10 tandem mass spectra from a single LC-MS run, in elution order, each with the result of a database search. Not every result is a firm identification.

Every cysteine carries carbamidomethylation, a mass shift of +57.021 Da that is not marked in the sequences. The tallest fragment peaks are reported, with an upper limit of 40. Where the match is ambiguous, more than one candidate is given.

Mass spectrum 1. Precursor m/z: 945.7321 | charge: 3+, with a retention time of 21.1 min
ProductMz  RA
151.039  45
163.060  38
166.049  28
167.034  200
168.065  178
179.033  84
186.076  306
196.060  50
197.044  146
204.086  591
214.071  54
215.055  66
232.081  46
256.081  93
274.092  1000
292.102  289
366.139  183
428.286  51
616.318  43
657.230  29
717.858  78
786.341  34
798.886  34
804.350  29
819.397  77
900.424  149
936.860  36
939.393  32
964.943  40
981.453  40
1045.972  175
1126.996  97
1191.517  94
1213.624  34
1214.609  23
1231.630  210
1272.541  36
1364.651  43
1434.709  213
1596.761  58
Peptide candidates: not identified

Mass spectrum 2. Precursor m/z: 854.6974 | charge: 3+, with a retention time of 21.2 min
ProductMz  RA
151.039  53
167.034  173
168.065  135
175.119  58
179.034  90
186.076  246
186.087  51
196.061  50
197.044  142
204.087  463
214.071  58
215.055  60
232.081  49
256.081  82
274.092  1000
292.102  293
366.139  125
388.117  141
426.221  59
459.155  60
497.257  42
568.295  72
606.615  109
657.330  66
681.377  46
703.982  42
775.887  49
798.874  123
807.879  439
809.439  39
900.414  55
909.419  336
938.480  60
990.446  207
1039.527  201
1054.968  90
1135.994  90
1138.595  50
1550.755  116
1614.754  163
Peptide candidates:
* EEM(ox)AVT(O-HexNAc1Hex1NeuAc2)EQLAAGGHR [90%]
Elemental formula: C101H164N24O51S; Theoretical neutral mass: 2561.0698 Da; Precursor mass error: +0.2 ppm
Fragment annotation:
- HexNAc-2H2O, 168.065
- y1, 175.119
- HexNAc-H2O, 186.076
- int AGG, 186.087
- HexNAc, 204.087
- NeuAc-H2O, 274.092
- NeuAc, 292.102
- HexHexNAc, 366.139
- b3-H2O, 388.117
- y4, 426.221
- b4-H2O, 459.155
- y5, 497.257
- y6, 568.295
- Y1+++, 606.615
- y7, 681.377
- Y0++, 807.879
- y8, 809.439
- Y1++, 909.419
- y9, 938.480
- y10, 1039.527
- y11, 1138.595
- Y0, 1614.754

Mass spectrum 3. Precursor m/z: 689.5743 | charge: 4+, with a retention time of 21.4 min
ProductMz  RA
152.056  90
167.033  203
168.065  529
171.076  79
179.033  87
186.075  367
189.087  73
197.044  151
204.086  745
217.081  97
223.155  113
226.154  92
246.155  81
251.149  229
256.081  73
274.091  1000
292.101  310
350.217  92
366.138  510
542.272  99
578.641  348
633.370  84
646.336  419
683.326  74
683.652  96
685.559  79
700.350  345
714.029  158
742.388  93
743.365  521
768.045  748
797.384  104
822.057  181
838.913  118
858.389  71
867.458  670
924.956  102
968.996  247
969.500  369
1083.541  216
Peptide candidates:
* HLVTTVPKDPEAAEAR plus O-linked sugar of composition HexNAc2Hex2NeuAc1 (+1021.360 Da), site not determined [90%]
Fragment annotation:
- HexNAc-2H2O, 168.065
- HexNAc-H2O, 186.075
- HexNAc, 204.086
- a2, 223.155
- int PK, 226.154
- y2, 246.155
- b2, 251.149
- NeuAc-H2O, 274.091
- NeuAc, 292.101
- b3, 350.217
- HexHexNAc, 366.138
- y10++, 542.272
- Y0+++, 578.641
- b6-H2O, 633.370
- Y1+++, 646.336
- y14++, 742.388
- y7, 743.365
- y8, 858.389
- Y0++, 867.458
- Y1++, 968.996
- Y1++ M+1, 969.500
- y10, 1083.541

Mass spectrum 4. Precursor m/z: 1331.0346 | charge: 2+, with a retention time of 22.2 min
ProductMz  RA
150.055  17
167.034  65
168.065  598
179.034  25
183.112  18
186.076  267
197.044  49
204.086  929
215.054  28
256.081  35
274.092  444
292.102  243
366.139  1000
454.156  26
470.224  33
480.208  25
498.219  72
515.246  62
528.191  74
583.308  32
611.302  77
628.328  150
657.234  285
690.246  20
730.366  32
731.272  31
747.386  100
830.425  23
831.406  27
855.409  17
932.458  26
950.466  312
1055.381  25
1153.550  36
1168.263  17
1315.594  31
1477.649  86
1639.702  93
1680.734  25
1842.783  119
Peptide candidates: not identified

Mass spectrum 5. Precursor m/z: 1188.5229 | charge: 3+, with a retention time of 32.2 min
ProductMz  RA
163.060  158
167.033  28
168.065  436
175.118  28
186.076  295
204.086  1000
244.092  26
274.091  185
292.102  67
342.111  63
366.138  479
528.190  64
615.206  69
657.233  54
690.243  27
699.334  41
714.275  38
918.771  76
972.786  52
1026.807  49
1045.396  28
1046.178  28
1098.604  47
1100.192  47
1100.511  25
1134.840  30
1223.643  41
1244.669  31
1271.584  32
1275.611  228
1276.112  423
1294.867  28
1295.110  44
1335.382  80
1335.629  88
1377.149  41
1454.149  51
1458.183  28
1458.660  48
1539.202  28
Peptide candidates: no confident match

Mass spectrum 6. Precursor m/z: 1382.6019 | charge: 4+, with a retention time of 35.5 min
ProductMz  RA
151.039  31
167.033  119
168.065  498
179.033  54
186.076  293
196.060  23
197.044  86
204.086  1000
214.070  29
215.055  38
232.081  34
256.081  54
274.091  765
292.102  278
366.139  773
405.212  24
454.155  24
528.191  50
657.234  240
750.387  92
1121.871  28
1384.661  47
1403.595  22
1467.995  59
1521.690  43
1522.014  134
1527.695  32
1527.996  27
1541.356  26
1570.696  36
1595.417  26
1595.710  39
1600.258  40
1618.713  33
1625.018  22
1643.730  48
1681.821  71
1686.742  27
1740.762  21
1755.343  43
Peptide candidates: no peptide assigned

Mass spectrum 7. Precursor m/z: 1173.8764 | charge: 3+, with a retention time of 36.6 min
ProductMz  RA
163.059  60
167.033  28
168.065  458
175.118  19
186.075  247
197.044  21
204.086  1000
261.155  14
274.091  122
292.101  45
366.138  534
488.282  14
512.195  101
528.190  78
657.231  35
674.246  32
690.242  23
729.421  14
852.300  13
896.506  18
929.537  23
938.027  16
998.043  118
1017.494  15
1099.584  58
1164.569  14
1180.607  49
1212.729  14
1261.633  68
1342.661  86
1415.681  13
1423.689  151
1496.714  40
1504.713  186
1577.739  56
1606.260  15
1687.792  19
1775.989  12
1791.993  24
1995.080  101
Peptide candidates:
* INNTHALVSLLQNLNK with an N-glycan of about 1728 Da, composition not settled [90%]
Fragment annotation:
- HexNAc-2H2O, 168.065
- HexNAc-H2O, 186.075
- HexNAc, 204.086
- y2, 261.155
- HexHexNAc, 366.138
- y4, 488.282
- HexHexNAcFuc, 512.195
- Hex2HexNAc, 528.190
- y6, 729.421
- Y0++, 896.506
- y8, 929.537
- Y1++, 998.043
- Y2++, 1099.584
- Y3++, 1180.607
- y11, 1212.729
- Y4++, 1261.633
- Y5++, 1342.661
- Y0, 1791.993
- Y1, 1995.080

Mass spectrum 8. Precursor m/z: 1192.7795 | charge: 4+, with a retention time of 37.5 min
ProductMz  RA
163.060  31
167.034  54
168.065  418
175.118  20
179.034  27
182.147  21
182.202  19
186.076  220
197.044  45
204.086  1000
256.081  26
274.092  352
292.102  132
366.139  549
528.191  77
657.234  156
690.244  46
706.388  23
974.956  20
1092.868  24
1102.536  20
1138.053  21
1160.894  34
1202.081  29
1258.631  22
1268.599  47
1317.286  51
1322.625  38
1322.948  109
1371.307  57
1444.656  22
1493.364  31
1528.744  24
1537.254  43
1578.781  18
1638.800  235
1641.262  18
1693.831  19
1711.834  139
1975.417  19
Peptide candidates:
* VN(HexNAc3Hex4Fuc1NeuAc1)GTWLQAGVVSWGEGCAQPNRPGIYTR [90%]
Elemental formula: C200H311N45O87S; Theoretical neutral mass: 4767.1016 Da; Precursor mass error: -2.7 ppm
Fragment annotation:
- HexNAc-2H2O, 168.065
- y1, 175.118
- HexNAc-H2O, 186.076
- HexNAc, 204.086
- NeuAc-H2O, 274.092
- NeuAc, 292.102
- HexHexNAc, 366.139
- Hex2HexNAc, 528.191
- HexHexNAcNeuAc, 657.234
- y6, 706.388
- y17++, 974.956
- Y1+++, 1092.868
- y20++, 1102.536
- y21++, 1138.053
- y22++, 1202.081
- y23++, 1258.631
- Y4+++, 1268.599
- Y0++, 1537.254
- Y1++, 1638.800
- Y1+Fuc++, 1711.834

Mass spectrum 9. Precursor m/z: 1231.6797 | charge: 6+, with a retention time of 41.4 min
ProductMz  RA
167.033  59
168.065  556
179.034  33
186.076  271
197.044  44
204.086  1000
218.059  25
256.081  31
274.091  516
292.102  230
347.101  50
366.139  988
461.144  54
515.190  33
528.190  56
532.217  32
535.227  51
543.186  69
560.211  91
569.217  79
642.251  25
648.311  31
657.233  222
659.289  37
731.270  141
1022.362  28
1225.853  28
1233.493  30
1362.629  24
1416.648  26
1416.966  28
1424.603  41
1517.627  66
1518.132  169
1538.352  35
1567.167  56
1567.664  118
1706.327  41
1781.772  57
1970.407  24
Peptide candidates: unknown

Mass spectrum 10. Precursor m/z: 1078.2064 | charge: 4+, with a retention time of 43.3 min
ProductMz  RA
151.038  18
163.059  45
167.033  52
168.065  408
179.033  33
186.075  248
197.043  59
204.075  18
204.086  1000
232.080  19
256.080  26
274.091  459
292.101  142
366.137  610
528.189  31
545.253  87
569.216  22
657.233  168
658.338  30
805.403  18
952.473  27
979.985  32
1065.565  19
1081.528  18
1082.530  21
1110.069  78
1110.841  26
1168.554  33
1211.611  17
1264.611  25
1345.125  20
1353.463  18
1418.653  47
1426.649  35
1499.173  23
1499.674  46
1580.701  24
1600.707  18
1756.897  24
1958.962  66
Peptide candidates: unidentified

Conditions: The proteins underwent trypsin digestion. Note that fragmentation was by HCD.